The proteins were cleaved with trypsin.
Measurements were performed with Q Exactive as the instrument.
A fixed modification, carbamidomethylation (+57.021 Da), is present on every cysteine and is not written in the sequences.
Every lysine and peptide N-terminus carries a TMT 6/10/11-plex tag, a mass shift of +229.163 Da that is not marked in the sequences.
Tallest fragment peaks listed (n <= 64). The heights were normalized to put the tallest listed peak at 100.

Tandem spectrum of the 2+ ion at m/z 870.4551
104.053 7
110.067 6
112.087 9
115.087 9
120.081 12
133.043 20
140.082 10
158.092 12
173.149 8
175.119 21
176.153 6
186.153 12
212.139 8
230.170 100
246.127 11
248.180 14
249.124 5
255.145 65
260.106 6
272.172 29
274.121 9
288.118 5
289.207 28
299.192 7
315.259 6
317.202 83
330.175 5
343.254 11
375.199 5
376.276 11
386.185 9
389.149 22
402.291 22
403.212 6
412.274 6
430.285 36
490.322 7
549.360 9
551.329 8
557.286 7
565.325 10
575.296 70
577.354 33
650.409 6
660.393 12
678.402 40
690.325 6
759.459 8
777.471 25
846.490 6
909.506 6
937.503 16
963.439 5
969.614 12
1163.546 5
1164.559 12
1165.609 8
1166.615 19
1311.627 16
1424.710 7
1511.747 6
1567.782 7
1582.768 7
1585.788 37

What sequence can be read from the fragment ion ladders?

Precursor record: m/z 870.4551 | charge 2+ | neutral mass 1738.896 Da.

y ladder, read from the C-terminal end, beginning with water plus a proton (19.018):
y1 175.119: +156.101 = R
y2 272.172: +97.053 = P
y3 403.212: +131.040 = M
y5 575.296: +172.084 = possibly A + T
y6 690.325: +115.029 = D
y8 963.439: +273.114 = possibly C(+57.02) + L/I, or S + W
y10 1163.546: +200.107 = possibly L/I + S, or T + V
Step from the final y ion to the whole peptide (MH+): 576.36 = an open gap

For the b series, read from the N-terminus and start from a proton (1.007):
b1 317.202: +316.195 = S with the terminal +229.16
b2 430.285: +113.083 = L/I
b3 577.354: +147.069 = F
b4 678.402: +101.048 = T
b5 777.471: +99.069 = V
b6 937.503: +160.032 = C(+57.02)
b8 1165.609: +228.106 = possibly D + L/I, or E + V, or M + P

From b 937.503, y 690.325 and the neutral mass: 113.08 = L/I

That gives SLFTVCLD[gap 172.084]MPR; these steps do not settle the rest. Any L could be I.

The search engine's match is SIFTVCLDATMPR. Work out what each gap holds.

172.084 Da is AT, whose residues add up to 172.085.
Total: 1738.895 Da calculated, 1738.896 Da from the precursor.

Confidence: high, 99%
What each peak is:
104.053  Imm-M
112.087  Imm-R-NH3
120.081  Imm-F
133.043  Imm-C(cam)
158.092  y1-NH3
175.119  y1
230.170  intact tag
246.127  int. CL-CO
249.124  int. FT
255.145  y2-NH3
260.106  int. VC
272.172  y2
274.121  int. CL
288.118  int. DAT
289.207  a1
317.202  b1
386.185  y3-NH3
389.149  int. CLD
402.291  a2
403.212  y3
412.274  b2-H2O
430.285  b2
549.360  a3
557.286  y5-H2O
575.296  y5
577.354  b3
650.409  a4
660.393  b4-H2O
678.402  b4
690.325  y6
759.459  b5-H2O
777.471  b5
909.506  a6
937.503  b6
963.439  y8
1163.546  y10
1165.609  b8